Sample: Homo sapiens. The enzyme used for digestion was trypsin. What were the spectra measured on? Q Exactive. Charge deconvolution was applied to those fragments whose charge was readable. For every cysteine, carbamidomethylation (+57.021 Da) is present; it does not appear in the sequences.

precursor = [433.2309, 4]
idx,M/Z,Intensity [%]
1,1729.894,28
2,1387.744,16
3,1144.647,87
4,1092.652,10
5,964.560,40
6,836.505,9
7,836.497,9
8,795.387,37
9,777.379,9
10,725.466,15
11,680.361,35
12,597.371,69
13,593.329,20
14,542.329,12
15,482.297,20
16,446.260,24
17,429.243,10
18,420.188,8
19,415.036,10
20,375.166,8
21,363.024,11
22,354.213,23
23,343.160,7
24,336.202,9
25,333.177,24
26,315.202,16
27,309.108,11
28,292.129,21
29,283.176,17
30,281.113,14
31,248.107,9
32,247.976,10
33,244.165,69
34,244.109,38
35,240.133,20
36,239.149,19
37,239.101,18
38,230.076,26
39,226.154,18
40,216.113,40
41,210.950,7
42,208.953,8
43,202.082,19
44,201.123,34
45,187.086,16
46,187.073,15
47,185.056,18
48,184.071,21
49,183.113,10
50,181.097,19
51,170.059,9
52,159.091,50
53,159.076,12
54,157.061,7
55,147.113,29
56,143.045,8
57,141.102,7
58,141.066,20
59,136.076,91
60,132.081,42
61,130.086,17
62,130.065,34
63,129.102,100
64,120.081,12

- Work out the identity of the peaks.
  {"129.102": "y1-H2O", "130.086": "y1-NH3", "136.076": "immonium Y", "147.113": "y1", "159.091": "immonium W", "202.082": "a2", "226.154": "y2-H2O", "230.076": "b2", "244.165": "y2", "283.176": "internal KPG", "315.202": "y3", "343.160": "b3", "354.213": "internal QKP", "420.188": "internal YQQ", "597.371": "y6", "725.466": "y7", "836.497": "y8-NH3", "964.560": "y9-NH3", "1144.647": "y10", "1387.744": "y12", "1729.894": "prec"}

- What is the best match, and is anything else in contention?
  NDLGWYQQKPGKAPK, probability 0.99

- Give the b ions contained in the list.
  b2 and b3.

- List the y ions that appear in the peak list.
  y1, y2, y3, y6, y7, y10 and y12.

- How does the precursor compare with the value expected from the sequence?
  The expected m/z is 433.2310, making the error -0.1 ppm.